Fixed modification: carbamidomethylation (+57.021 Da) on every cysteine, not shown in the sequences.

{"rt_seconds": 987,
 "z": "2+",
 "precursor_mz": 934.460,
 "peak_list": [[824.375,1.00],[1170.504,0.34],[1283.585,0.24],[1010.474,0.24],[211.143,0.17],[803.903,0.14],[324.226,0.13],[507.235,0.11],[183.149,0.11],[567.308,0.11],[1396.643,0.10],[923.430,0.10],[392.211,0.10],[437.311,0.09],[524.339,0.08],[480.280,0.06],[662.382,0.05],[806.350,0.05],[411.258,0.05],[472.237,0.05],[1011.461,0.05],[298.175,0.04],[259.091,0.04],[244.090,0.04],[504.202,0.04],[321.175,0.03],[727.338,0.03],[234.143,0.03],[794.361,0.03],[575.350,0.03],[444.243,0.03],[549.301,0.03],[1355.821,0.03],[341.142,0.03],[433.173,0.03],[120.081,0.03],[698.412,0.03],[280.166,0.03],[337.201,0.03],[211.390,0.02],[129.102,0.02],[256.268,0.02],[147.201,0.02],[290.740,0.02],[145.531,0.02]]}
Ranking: {"SSSPLLLCSVPGYDASSK": 0.99}
PTMs: only the fixed ones; Explained intensity: 81%; Cleavages seen: 11 of 17; Source protein: Dynein heavy chain, cytoplasmic (dhcA, P34036); Residues: 4128-4145; Measured neutral mass: 1866.905 Da; Order taken from the database: P4-L5, P11-Y13, S17-K18
Peak labels: y1-H2O 129.102, PL-CO internal 183.149, PL internal 211.143, y2 234.143, b3-H2O 244.090, SPL-H2O internal 280.166, SPL internal 298.175, y3 321.175, PLL internal 324.226, b4-H2O 341.142, y4 392.211, SPLL internal 411.258, PLLL internal 437.311, a5 444.243, b5 472.237, PGYDA internal 504.202, y5 507.235, b6-H2O 567.308, b7 698.412, y15^2 803.903, y8 824.375, y9 923.430, y10 1010.474, y11 1170.504, y12 1283.585

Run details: The study's record names Dictyostelium discoideum and Salmonella enterica subsp. enterica serovar Typhimurium str. 14028S. Peptides were produced with trypsin as the protease. Acquired on Q Exactive with HCD.